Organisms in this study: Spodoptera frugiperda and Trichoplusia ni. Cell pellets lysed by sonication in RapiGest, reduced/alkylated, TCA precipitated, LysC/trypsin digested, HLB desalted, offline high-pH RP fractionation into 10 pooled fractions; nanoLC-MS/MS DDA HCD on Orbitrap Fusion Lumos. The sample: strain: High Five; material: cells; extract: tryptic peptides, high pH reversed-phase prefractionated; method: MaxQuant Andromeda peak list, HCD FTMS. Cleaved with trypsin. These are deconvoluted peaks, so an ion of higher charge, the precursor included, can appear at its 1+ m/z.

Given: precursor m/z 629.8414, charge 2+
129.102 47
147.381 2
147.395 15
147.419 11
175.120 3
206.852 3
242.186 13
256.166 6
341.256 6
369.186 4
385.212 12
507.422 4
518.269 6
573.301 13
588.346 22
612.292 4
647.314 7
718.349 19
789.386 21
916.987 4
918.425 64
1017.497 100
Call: LKVEAAEQNTR (confidence 99%)
Formula: C52H91N17O19 | Calculated mass: 1257.6677 Da | Share of listed intensity explained: 65% | Bond coverage: 8 of 10 | Species: Trichoplusia ni | Stretches of unproven order: Q8-T10
Fragment ions: 175.120 y1; 518.269 y4; 647.314 y5; 718.349 y6; 789.386 y7; 918.425 y8; 1017.497 y9; 573.301 y10²⁺; 242.186 b2; 341.256 b3